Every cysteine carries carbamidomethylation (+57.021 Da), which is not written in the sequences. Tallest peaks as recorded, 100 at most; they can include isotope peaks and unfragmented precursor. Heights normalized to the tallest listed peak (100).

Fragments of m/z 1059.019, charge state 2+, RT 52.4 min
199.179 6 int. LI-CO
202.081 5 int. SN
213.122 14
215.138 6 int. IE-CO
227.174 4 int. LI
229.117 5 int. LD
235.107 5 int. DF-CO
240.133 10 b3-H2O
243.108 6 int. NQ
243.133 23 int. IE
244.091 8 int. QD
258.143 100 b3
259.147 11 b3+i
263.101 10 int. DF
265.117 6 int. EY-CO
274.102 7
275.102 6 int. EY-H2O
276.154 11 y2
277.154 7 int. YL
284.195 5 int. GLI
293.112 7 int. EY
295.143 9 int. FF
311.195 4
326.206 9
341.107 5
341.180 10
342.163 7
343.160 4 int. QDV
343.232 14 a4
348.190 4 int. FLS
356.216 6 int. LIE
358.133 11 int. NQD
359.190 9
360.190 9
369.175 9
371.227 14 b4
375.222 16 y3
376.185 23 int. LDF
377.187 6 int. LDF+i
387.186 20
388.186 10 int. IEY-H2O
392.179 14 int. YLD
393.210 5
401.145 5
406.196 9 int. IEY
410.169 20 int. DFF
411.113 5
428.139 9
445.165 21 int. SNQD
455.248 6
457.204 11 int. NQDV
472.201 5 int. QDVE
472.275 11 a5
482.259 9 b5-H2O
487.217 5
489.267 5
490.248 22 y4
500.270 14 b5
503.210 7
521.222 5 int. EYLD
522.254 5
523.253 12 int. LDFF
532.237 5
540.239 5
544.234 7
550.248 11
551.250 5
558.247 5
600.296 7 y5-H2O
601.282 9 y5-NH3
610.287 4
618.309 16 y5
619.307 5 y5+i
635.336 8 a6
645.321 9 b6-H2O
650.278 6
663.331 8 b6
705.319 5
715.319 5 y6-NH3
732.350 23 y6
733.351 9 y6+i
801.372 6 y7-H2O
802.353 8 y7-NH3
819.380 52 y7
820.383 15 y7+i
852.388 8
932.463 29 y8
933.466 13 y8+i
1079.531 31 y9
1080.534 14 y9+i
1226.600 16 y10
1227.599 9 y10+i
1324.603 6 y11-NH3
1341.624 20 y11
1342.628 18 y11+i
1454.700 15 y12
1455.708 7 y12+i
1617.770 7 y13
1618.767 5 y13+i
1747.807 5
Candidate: SGLIEYLDFFLSNQDVEK, 0.99
Modifications: none | Formula: C97H145N21O32 | Cleavages seen: 14 of 17 | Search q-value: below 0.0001 | Measured neutral mass: 2116.023 Da

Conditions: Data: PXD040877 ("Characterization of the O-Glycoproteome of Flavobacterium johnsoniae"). This one is from Flavobacterium johnsoniae UW101. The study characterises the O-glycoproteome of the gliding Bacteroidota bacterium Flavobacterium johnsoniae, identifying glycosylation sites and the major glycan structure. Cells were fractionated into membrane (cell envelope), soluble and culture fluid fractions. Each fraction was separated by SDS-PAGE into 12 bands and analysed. Sample details: strain: UW101; material: soluble fraction; extract: SDS-PAGE gel bands, trypsin digest. Proteins were cut into peptides with trypsin. MS used: Orbitrap Fusion Lumos.